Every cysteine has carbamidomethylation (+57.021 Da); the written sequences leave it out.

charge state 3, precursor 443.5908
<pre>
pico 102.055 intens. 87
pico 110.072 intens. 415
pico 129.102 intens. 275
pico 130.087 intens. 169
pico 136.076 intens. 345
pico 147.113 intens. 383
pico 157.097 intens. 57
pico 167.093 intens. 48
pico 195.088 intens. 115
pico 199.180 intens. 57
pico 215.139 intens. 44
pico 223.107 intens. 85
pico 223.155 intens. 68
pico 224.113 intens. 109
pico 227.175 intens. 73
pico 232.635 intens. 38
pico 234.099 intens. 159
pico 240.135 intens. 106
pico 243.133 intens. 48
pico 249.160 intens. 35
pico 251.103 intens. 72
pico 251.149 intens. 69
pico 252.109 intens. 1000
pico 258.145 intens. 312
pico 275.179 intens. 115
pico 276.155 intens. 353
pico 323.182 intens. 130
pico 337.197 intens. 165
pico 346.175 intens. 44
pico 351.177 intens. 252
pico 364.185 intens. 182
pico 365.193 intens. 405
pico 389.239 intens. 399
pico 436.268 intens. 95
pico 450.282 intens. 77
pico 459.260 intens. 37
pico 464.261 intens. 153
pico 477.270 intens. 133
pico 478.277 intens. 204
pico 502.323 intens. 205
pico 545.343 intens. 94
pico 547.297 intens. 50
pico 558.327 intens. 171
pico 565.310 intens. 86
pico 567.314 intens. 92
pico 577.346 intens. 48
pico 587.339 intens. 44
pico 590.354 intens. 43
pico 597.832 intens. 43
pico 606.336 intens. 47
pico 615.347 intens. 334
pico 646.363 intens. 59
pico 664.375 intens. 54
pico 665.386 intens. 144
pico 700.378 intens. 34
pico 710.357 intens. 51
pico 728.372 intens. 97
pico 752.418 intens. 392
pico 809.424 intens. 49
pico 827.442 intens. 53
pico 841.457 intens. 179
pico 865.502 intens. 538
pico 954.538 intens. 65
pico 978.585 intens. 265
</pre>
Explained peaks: y1 (147.11) | y2 (276.16) | y3 (389.24) | y4 (502.32) | y5 (665.39) | y6 (752.42) | y7 (865.50) | y8 (978.59) | y9++ (558.33) | y11++ (615.35) | b2 (157.10) | b4 (351.18) | b5 (464.26) | b5++ (232.64) | b6 (577.35) | b7 (664.38) | b8 (827.44) | y1-NH3 (130.09) | y2-H2O (258.15) | b7-H2O (646.36) | b8-H2O (809.42) | a2 (129.10) | a4 (323.18) | a5 (436.27) | int(GH-CO) (167.09) | int(GH) (195.09) | int(IL-CO) (199.18) | int(LE-CO) (215.14) | int(SY-CO) (223.11) | int(HI-CO) (223.16) | int(IL) (227.18) | int(LE) (243.13) | int(SY) (251.10) | int(HI) (251.15) | int(GGH) (252.11) | int(LSY-H2O) (346.18) | int(LSY) (364.19) | int(GGHI) (365.19) | int(ILSY) (477.27) | E immonium (102.06) | H immonium (110.07) | Y immonium (136.08)
Interpretation: VGGHILSYLLEK
Probability correct: 90%
Could also be: VGGHIISYLIEK (confidence 10%)
I/L variants: identical fragment masses.
Modified residues: none; Elemental formula: C62H101N15O17; Mass error: +0.4 ppm; Explained intensity: 81%; Neutral mass: 1327.751 Da; Order not fixed by the main ion series: none

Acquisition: Origin (species): Homo sapiens. Recorded for this sample: run type: fraction series; strain: Hep3B; material: cells; health: hepatocellular carcinoma; method: Q Exactive, data-dependent LC-MS/MS; fraction: fraction 18. Frag. method: HCD.